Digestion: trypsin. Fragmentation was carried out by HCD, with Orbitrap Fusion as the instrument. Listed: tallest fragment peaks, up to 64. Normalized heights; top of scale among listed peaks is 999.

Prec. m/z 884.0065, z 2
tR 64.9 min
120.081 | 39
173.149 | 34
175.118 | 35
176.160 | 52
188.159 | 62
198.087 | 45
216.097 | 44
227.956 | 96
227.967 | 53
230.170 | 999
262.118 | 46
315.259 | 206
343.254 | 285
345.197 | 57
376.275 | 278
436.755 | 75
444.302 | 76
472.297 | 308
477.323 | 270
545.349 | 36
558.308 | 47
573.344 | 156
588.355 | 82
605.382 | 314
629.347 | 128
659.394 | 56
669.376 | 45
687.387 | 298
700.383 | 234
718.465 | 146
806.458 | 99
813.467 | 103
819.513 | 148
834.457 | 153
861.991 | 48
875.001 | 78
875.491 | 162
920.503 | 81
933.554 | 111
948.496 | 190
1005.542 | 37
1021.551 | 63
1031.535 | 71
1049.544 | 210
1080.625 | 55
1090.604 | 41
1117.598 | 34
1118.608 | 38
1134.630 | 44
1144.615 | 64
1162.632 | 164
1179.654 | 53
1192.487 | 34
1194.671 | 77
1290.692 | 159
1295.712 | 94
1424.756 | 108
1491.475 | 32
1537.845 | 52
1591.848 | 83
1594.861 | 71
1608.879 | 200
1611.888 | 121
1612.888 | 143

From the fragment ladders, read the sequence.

Neutral mass 1765.998 Da (precursor m/z 884.0065, 2+).

Reading the y ions from the C-terminus, with water plus a proton (19.018) as the start:
y1 376.275: +357.257 = K(+229.16)
y2 477.323: +101.048 = T
y3 605.382: +128.059 = Q
y4 718.465: +113.083 = L/I
y5 819.513: +101.048 = T
y6 933.554: +114.041 = N
y7 1080.625: +147.071 = F
y8 1194.671: +114.046 = N
y9 1295.712: +101.041 = T
y10 1424.756: +129.044 = E
End of the y ladder to MH+: 342.25 = L/I with the terminal +229.16

b series (read from the N-terminus; start 1.007, a proton):
b1 343.254: +342.247 = L/I with the terminal +229.16
b2 472.297: +129.043 = E
b3 573.344: +101.047 = T
b4 687.387: +114.043 = N
b5 834.457: +147.070 = F
b6 948.496: +114.039 = N
b7 1049.544: +101.048 = T
b8 1162.632: +113.088 = L/I
b9 1290.692: +128.060 = Q
From the last b ion up to MH+ less water: 458.30 = a gap that fits K(+229.16) + T (order open)

Peptide matched to the spectrum: (tmt)-LETNFNTLQTK(tmt), computed mass 1765.998 Da. The masses do not tell L from I, so that choice is not read from the ladders.

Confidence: confident, 99%
Fragment ions: imm F at 120.081, int. TN-H2O at 198.087, int. TN at 216.097, whole tag at 230.170, int. NF at 262.118, a1 at 315.259, b1 at 343.254, y1 at 376.275, a2 at 444.302, b2 at 472.297, y2 at 477.323, a3 at 545.349, b3 at 573.344, y3-NH3 at 588.355, y3 at 605.382, a4 at 659.394, b4-H2O at 669.376, b4 at 687.387, y4 at 718.465, a5 at 806.458, y5 at 819.513, b5 at 834.457, precursor-H2O^2 at 875.001, precursor-NH3^2 at 875.491, a6 at 920.503, y6 at 933.554, b6 at 948.496, a7 at 1021.551, b7-H2O at 1031.535, b7 at 1049.544, y7 at 1080.625, a8 at 1134.630, b8-H2O at 1144.615, b8 at 1162.632, y8 at 1194.671, b9 at 1290.692, y9 at 1295.712, y10 at 1424.756